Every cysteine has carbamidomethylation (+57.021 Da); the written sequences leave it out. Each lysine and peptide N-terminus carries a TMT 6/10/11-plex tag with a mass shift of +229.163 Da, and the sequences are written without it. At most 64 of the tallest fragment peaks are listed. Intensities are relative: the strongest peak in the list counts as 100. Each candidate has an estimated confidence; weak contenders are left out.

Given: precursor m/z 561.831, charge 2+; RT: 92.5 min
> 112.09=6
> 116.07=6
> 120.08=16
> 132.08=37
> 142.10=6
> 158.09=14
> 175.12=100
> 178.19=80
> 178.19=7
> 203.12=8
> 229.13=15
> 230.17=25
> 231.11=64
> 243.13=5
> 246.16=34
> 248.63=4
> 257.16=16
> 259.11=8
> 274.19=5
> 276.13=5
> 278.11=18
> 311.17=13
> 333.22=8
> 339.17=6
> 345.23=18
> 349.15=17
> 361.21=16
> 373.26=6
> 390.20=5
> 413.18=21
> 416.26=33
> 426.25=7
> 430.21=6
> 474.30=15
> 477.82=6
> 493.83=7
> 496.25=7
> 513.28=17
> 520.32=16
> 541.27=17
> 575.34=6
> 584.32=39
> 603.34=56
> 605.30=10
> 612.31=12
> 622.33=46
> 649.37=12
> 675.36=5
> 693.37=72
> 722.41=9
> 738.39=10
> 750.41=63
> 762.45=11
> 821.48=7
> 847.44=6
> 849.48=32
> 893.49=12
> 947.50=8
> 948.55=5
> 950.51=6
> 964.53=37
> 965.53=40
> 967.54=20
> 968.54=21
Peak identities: 175.12 y1+ +R, 274.19 y2+ +V, 373.26 y3+ +V, 520.32 y4+ +F, 649.37 y5+ +E, 762.45 y6+ +I, 361.21 b1+ +M, 474.30 b2+ +I, 603.34 b3+ +E, 750.41 b4+ +F, 849.48 b5+ +V, 948.55 b6+ +V, 158.09 y1-NH3+, 257.16 y2-NH3+, 333.22 a1+, 575.34 a3+, 722.41 a4+, 821.48 a5+, 390.20 internal IEF, 112.09 imm. R-NH3, 120.08 imm. F, 230.17 intact tag
Proposed sequence: MIEFVVR, 0.99
Mods: only the fixed ones
Matched intensity: 35%
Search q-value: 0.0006
Source protein: U2 snRNP-associated SURP motif-containing protein (U2SURP, O15042)
Organism: Homo sapiens
Order not shown by the fragments: none

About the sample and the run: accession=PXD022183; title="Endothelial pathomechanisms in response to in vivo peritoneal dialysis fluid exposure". The sample originates from Homo sapiens. enzyme=trypsin. Mass spectrometer: Q Exactive. Fragmentation method: HCD.